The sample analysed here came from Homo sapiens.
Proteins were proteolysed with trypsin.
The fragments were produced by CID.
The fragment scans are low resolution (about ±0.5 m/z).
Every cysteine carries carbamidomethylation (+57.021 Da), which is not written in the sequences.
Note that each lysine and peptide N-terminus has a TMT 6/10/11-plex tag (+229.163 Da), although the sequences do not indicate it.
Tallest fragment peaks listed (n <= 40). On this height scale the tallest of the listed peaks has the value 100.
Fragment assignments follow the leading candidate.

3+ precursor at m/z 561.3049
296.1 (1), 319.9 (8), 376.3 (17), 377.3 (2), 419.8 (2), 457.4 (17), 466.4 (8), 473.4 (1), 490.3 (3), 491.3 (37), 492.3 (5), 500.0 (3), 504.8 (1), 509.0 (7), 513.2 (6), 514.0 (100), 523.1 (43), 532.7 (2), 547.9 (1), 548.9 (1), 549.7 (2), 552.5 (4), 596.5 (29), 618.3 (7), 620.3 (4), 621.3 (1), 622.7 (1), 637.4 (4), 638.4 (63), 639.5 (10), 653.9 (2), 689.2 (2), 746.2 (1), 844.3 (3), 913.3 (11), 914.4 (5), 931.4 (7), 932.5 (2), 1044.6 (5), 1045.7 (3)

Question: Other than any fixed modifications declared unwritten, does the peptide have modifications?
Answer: No reportable modification.

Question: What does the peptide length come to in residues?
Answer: A total of 10 residues.

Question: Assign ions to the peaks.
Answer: 376.3: y1+ +K | 491.3: y2+ +D | 638.4: y3+ +F | 319.9: y3++ | 532.7: y7++ | 618.3: b3+ +WMA | 844.3: b5+ +PE | 931.4: b6+ +S | 466.4: b6++ | 1044.6: b7+ +I | 523.1: b7++ | 596.5: b8++ +F | 653.9: b9++ +D | 620.3: y3-H2O+ | 913.3: b6-H2O+ | 457.4: b6-H2O++ | 514.0: b7-H2O++ | 377.3: y1+ iso1 | 492.3: y2+ iso1 | 621.3: y3-H2O+ iso1 | 639.5: y3+ iso1 | 914.4: b6-H2O+ iso1 | 932.5: b6+ iso1 | 1045.7: b7+ iso1

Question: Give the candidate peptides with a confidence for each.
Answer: WMAPESIFDK
Posterior probability: 0.99

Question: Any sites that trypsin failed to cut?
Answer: There are none.

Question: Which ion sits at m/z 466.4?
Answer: At m/z 466.4 the ion is b6++, which denotes the first 6 residues (WMAPES), charge 2+.

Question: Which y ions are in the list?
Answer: y1, y2, y3 and y7.